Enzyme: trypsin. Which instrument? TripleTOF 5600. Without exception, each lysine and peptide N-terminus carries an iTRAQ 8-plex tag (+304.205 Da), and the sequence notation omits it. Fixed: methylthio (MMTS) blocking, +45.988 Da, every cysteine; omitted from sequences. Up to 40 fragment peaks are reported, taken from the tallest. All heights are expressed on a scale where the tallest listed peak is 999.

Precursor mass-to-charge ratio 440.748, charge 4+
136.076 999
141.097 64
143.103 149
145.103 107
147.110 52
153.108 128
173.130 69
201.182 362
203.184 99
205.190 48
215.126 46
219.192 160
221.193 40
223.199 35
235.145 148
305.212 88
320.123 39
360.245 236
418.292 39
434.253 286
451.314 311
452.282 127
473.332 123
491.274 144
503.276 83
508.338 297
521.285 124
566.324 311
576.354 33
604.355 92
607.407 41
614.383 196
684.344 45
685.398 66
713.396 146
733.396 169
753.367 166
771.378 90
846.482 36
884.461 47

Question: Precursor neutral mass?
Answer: By the relation M = (m/z − 1.00728) × 4, M is 1758.963 Da.

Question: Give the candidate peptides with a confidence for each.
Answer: ESYSIYVYK [confident]

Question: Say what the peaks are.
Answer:
451.31,y1 +K
614.38,y2 +Y
434.25,b1 +E
521.29,b2 +S
684.34,b3 +Y
771.38,b4 +S
884.46,b5 +I
503.28,b2-18
753.37,b4-18
136.08,imm. Y
305.21,whole tag

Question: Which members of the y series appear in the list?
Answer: y1 and y2.

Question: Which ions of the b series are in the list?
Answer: b1, b2, b3, b4 and b5.

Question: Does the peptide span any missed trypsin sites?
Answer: No.